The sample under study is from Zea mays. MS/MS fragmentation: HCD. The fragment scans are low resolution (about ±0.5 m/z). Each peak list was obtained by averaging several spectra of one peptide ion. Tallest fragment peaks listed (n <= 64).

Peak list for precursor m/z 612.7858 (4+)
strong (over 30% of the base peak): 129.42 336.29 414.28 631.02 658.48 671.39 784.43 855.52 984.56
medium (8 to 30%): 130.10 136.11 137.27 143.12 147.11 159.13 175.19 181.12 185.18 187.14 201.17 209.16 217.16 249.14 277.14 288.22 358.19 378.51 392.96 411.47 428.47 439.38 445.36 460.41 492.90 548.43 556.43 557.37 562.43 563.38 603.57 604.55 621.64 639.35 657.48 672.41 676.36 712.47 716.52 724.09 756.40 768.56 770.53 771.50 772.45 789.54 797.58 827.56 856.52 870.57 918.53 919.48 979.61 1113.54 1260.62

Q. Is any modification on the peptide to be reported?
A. Modifications to report: none.

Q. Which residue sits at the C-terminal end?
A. Lysine, symbol K.

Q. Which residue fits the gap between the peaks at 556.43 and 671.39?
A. The interval measures 114.96 and matches aspartate (D), residue mass 115.03.

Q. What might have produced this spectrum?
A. RHFDDIAFSVFETDEGHSPNK
Certainty: 99%
Alternative assignments: nothing close

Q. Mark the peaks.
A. y1 at 147.11; b5^2 at 336.29; y3 at 358.19; b6^2 at 392.96; b7^2 at 428.47; y4 at 445.36; y9^2 or b8-18^2 at 492.90; b4 at 556.43; y10^2 at 557.37; y11^2 at 631.02; y6 at 639.35; b5 at 671.39; b5 isotope at 672.41; y13^2 or b12-18^2 at 724.09; y7 at 768.56; b6 at 784.43; y14^2 at 797.58; b7 at 855.52; b7 isotope at 856.52; y9 at 984.56; y10 at 1113.54; y11 at 1260.62